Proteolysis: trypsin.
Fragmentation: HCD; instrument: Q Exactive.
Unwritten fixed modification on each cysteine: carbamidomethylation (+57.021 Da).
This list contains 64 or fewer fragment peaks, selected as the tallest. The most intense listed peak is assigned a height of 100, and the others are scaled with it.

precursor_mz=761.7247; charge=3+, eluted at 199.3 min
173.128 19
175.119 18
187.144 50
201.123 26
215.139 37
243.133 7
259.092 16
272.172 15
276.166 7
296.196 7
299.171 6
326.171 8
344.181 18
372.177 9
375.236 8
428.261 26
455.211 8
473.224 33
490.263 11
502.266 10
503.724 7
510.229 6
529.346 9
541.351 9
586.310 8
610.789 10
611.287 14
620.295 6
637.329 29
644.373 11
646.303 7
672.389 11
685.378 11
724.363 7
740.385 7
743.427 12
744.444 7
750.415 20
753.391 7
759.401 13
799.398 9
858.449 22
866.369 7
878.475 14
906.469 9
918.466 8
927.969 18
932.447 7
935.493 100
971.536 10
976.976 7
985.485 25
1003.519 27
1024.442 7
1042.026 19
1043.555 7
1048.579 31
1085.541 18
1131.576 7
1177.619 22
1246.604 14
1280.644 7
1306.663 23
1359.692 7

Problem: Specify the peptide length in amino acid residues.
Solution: 21 residues long.

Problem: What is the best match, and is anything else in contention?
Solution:
  LSLDGTVTHIDQPFDDLAGLR | 0.99

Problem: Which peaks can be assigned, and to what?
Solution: a2 at 173.128, y1 at 175.119, b2 at 201.123, b3-H2O at 296.196, y9(2+) at 502.266, y5 at 529.346, y6 at 644.373, y7 at 759.401, y14(2+) at 799.398, y8 at 906.469, y17(2+) at 927.969, y18-NH3(2+) at 976.976, y18(2+) at 985.485, y9 at 1003.519, y19(2+) at 1042.026, y20(2+) at 1085.541, y10 at 1131.576, y11 at 1246.604, b12 at 1280.644, y12 at 1359.692
Further peaks fit a co-eluting peptide: TLEEIGQIFDVTR [z=2] - b2 at 215.139, y2 at 276.166, b3 at 344.181, y3 at 375.236, b4 at 473.224, y4 at 490.263, b5 at 586.310, y5 at 637.329, y6 at 750.415, y7 at 878.475, y8 at 935.493, y9 at 1048.579, y10 at 1177.619, y11 at 1306.663